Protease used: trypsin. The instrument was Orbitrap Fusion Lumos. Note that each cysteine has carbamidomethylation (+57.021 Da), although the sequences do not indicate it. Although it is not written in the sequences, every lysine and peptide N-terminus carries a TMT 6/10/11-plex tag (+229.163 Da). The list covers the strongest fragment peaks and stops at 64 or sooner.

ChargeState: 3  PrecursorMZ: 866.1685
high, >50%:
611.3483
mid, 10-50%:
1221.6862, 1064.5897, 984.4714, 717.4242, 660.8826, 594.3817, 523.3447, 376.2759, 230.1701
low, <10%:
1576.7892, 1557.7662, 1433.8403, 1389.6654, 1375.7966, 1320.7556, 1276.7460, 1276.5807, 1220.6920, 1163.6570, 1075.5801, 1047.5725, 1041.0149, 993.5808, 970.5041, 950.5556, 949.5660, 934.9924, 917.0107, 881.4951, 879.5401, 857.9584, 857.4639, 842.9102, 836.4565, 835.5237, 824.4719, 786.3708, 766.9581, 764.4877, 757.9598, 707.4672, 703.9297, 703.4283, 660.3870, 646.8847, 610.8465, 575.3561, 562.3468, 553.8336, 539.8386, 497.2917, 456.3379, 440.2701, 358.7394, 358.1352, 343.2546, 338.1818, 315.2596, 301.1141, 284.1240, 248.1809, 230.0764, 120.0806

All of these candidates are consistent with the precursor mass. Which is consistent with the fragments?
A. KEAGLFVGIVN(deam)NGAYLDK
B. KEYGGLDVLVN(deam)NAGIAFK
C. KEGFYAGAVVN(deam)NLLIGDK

Which one? B, KEYGGLDVLVN(deam)NAGIAFK.

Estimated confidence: good
Ions assigned: immonium F at 120.0806 | internal N(deam)N at 230.0764 | intact tag at 230.1701 | internal N(deam)NA at 301.1141 | internal N(deam)NAG at 358.1352 | b(2) 2+ at 358.7394 | y(1) at 376.2759 | b(3) 2+ at 440.2701 | b(5) 2+ at 497.2917 | y(2) at 523.3447 | b(6) 2+ at 553.8336 | y(3) at 594.3817 | b(7) 2+ at 611.3483 | b(8) 2+ at 660.8826 | y(4) at 707.4672 | b(9) 2+ at 717.4242 | b(10)-H2O 2+ at 757.9598 | y(5) at 764.4877 | b(10) 2+ at 766.9581 | b(11) 2+ at 824.4719 | y(6) at 835.5237 | b(3) at 879.5401 | b(12) 2+ at 881.4951 | b(13) 2+ at 917.0107 | y(7) at 949.5660 | b(5) at 993.5808 | y(8)-NH3 at 1047.5725 | y(8) at 1064.5897 | y(9) at 1163.6570 | b(7) at 1221.6862 | y(10) at 1276.7460 | b(8) at 1320.7556 | b(9) at 1433.8403